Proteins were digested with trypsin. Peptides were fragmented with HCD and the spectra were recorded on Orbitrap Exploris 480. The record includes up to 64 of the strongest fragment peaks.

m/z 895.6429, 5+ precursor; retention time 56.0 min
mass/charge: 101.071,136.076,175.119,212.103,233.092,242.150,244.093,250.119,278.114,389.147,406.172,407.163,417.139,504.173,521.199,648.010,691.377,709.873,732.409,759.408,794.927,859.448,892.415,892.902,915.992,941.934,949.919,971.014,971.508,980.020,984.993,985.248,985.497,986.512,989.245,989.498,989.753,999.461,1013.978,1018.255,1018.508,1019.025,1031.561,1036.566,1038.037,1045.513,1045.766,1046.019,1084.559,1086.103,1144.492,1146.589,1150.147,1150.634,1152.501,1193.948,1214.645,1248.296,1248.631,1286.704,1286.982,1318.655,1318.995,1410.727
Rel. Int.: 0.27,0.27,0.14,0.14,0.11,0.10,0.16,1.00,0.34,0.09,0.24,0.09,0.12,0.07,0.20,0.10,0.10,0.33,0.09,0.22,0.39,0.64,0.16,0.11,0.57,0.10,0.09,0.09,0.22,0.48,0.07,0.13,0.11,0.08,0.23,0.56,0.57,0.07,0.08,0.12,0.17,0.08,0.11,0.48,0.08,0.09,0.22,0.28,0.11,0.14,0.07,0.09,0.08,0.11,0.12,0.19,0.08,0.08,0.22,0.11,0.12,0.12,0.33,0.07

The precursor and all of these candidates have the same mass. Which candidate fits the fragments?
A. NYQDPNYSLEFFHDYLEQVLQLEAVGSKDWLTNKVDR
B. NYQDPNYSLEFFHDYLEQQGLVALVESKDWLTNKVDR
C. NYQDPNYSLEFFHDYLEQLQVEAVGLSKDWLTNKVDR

A
The matched b and y ions number 20 for A, 13 for B and 14 for C.

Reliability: 0.99
Peak assignments: 175.119 = y1, 1031.561 = y8, 1146.589 = y9, 709.873 = y12^2, 759.408 = y13^2, 794.927 = y14^2, 859.448 = y15^2, 915.992 = y16^2, 980.020 = y17^2, 1036.566 = y18^2, 691.377 = y18^3, 1086.103 = y19^2, 1214.645 = y21^2, 1193.948 = y30^3, 1248.296 = y31^3, 1318.655 = y33^3, 278.114 = b2, 406.172 = b3, 521.199 = b4, 1152.501 = b18^2, 971.014 = y17-H2O^2, 971.508 = y17-NH3^2, 389.147 = b3-NH3, 504.173 = b4-NH3, 250.119 = a2, 212.103 = internal PN, 242.150 = internal LQ, 244.093 = internal QD, 101.071 = Imm-Q, 136.076 = Imm-Y, 1248.631 = y31^3 isotope, 1318.995 = y33^3 isotope